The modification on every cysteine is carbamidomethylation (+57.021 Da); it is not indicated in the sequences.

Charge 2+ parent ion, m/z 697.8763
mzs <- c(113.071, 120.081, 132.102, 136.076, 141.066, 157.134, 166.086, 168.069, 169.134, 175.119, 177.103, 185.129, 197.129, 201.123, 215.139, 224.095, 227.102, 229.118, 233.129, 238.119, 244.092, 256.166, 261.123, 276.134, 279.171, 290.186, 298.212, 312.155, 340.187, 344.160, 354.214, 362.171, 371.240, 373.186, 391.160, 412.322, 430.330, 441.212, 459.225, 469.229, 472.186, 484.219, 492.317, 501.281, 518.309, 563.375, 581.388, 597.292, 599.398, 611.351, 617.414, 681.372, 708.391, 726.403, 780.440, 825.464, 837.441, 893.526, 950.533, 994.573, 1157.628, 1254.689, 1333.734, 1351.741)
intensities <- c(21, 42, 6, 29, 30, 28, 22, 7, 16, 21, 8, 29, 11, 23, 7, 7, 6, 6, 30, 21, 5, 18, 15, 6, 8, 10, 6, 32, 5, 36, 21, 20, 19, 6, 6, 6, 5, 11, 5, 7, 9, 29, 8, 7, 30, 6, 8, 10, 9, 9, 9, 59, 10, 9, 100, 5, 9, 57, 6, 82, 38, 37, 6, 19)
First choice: (+43.01)-PPYTIVYFPVR
How sure: 70%
Neutral mass: 1393.738 Da
Fragment matches: 175.119 is y1 +R; 371.240 is y3 +PV; 518.309 is y4 +F; 681.372 is y5 +Y; 780.440 is y6 +V; 893.526 is y7 +I; 994.573 is y8 +T; 1157.628 is y9 +Y; 1254.689 is y10 +P; 141.066 is b1 +(+43.01)-P; 238.119 is b2 +P; 354.214 is y3-NH3; 501.281 is y4-NH3; 484.219 is b4-H2O; 113.071 is a1; 373.186 is a3; 169.134 is PV-CO internal; 197.129 is PV internal; 215.139 is TI internal; 233.129 is PY-CO internal; 261.123 is PY internal; 344.160 is PYT-H2O internal; 362.171 is PYT internal; 120.081 is imm(F); 136.076 is imm(Y)

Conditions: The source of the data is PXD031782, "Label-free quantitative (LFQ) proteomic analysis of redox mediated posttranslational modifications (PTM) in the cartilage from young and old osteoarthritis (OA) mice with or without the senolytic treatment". Sample source (organism): Mus musculus. Recorded for this sample: strain: C57BL/6; material: knee joint cartilage; health: osteoarthritis (anterior cruciate ligament transection). Proteins were subjected to digestion with trypsin. Spectra from Q Exactive HF.